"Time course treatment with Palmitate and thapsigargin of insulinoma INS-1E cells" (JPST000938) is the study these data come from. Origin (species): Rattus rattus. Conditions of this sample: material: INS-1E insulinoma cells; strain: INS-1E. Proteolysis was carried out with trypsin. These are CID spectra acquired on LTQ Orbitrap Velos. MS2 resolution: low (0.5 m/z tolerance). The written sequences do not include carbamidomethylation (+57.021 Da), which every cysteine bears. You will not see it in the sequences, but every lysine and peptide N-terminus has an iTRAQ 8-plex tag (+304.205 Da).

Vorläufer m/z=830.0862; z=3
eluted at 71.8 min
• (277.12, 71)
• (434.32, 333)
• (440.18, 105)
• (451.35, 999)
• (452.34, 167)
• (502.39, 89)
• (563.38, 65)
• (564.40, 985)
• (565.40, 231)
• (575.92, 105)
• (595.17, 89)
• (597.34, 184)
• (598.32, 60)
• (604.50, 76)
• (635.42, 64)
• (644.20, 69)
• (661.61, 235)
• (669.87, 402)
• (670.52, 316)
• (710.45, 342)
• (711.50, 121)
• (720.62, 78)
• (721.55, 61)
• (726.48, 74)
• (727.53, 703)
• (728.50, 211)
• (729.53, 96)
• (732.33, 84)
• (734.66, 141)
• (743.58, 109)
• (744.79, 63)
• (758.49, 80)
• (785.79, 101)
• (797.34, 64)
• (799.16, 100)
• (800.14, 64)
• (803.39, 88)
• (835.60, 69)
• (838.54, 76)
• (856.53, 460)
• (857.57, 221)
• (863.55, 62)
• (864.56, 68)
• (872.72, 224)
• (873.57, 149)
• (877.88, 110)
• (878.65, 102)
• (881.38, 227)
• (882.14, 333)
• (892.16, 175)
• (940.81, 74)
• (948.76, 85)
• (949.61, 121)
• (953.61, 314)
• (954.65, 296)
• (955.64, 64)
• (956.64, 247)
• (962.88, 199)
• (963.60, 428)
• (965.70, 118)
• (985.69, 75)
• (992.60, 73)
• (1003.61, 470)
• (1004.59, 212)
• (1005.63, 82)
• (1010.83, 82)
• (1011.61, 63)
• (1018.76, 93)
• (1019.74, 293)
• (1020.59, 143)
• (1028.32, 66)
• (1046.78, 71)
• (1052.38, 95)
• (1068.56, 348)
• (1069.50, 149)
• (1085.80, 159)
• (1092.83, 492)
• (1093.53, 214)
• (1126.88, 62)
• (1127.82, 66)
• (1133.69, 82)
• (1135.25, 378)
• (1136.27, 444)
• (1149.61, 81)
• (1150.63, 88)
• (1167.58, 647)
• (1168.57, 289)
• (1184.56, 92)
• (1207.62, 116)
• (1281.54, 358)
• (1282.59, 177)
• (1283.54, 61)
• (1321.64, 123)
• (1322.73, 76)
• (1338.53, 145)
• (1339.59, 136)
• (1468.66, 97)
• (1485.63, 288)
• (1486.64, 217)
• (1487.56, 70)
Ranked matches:
  EYLNEDVNGFM(ox)EYLK: near certain, 99%
Elemental formula: C98[13C]14H170N24[15N]2O35S | Mass error: -3.4 ppm | Explained intensity: 57% | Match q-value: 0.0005 | Protein: Zinc finger CCHC domain-containing protein 9 (Zcchc9, Q5XII6) | Residues: 66-80
Ion assignments: y1 (451.35), y2 (564.40), y3 (727.53), b7 (1167.58), y5 (1003.61), y4 (856.53), b9++ (669.87), b8 (1281.54), b6 (1068.56), b3 (710.45), b1 (434.32), b5 (953.61), b14++ (1019.74), b7 13C (1168.57), b10 (1485.63), y8++ (661.61), y2 13C (565.40), y4 13C (857.57), b10 13C (1486.64), y5 13C (1004.59), y3 13C (728.50), b13++ (962.88), b2 (597.34), b8 13C (1282.59), y1 13C (452.34), b6 13C (1069.50), y8 (1321.64), b3 13C (711.50), y7 (1207.62), b10++ (743.58), y5++ (502.39), y6 (1150.63), b7-H2O (1149.61), y8 13C (1322.73), y7++ (604.50), y4-H2O (838.54), y5-H2O (985.69), y14++ (1028.32), b2 13C (598.32)